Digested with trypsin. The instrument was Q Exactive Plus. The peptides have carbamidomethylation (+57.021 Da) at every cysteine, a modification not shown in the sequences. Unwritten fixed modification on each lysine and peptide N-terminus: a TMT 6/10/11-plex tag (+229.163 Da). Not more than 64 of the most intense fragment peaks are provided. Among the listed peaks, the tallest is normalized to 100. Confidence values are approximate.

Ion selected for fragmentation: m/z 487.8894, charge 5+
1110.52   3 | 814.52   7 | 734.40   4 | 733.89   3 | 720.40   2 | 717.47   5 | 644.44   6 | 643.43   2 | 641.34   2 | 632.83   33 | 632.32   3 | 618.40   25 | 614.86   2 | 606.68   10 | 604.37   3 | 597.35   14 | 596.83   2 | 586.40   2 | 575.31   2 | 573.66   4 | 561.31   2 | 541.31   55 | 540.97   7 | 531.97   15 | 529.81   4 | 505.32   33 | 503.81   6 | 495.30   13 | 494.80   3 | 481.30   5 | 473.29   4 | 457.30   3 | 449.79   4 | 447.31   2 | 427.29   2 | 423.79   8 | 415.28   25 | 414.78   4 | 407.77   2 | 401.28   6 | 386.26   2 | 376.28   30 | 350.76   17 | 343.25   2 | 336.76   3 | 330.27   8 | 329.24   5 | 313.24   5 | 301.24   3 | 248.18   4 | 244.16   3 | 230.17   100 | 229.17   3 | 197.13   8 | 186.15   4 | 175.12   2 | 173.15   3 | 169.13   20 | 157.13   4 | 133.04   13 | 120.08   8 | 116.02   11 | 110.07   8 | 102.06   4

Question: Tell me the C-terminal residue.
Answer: Residue: lysine (K).

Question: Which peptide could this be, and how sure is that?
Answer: LKECCDKPVLEK
Probability: 99%

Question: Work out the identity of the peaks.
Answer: y1 (376.28) | y2 (505.32) | y3 (618.40) | y4 (717.47) | y5 (814.52) | y5^2+ (407.77) | b1 (343.25) | b2^2+ (350.76) | b3^2+ (415.28) | b4^2+ (495.30) | b5^2+ (575.31) | b6^2+ (632.83) | b7^3+ (541.31) | b8^3+ (573.66) | b9^3+ (606.68) | y2-H2O^2+ (244.16) | int(PV-CO) (169.13) | int(PV) (197.13) | imm E (102.06) | imm C(cam) (133.04) | tag ion (230.17)

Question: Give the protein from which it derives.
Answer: Albumin (ALB, P49822), residues 299 to 310.